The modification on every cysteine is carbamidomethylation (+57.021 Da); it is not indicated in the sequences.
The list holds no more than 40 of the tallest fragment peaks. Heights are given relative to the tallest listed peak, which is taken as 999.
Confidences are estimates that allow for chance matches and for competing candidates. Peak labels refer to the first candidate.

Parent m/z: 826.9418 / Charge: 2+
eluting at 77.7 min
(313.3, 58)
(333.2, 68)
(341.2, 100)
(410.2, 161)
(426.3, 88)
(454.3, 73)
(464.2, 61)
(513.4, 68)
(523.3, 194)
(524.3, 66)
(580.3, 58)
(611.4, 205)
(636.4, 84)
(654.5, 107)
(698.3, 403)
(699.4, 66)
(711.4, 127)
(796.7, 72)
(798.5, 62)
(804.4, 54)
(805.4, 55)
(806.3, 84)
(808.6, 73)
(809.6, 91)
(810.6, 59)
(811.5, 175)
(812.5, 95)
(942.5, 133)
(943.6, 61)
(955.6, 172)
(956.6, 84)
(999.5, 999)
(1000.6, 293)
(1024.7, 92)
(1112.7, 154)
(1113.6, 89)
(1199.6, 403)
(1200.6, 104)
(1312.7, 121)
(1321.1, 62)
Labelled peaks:
y3 333.2
y4 464.2
y5 611.4
y6 698.3
y7 811.5
y8 942.5
y9 999.5
y10 1112.7
y11 1199.6
y12 1312.7
b4 341.2
b5 454.3
b7 654.5
b8 711.4
b10 955.6
b6-H2O 523.3
b7-H2O 636.4
b11-H2O 1024.7
a4 313.3
a5 426.3
a6 513.4
y6 M+1 699.4
y7 M+1 812.5
y8 M+1 943.6
b10 M+1 956.6
y9 M+1 1000.6
y10 M+1 1113.6
y11 M+1 1200.6
Proposed peptide: VGAILSLGMLSFMGEK
Confidence in the match: firm, 99%
Calculated mass: 1651.8677 Da | Share of listed intensity explained: 84% | Cleavages seen: 10 of 15 | Source protein: Ubiquinone biosynthesis protein (Tb07.5F10.890, Q57UL9) | Protein positions: 272-287 | Organism: Trypanosoma brucei | Neutral mass: 1651.869 Da

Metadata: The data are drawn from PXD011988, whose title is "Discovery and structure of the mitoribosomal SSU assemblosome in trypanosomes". This one is from Trypanosoma brucei brucei TREU927. Reduction (TCEP), alkylation (iodoacetamide), Lys-C and trypsin digestion, Sep-Pak tC18 cleanup; LC-MS/MS on LTQ Orbitrap Elite, 120,000 resolution MS1, ion trap fragmentation. Recorded for this sample: strain: TREU927; material: affinity-purified mitoribosomal small subunit assembly intermediate. Digestion: trypsin. Note that the instrument was LTQ Orbitrap Elite. Low-resolution MS/MS; allow 0.5 m/z on fragment masses.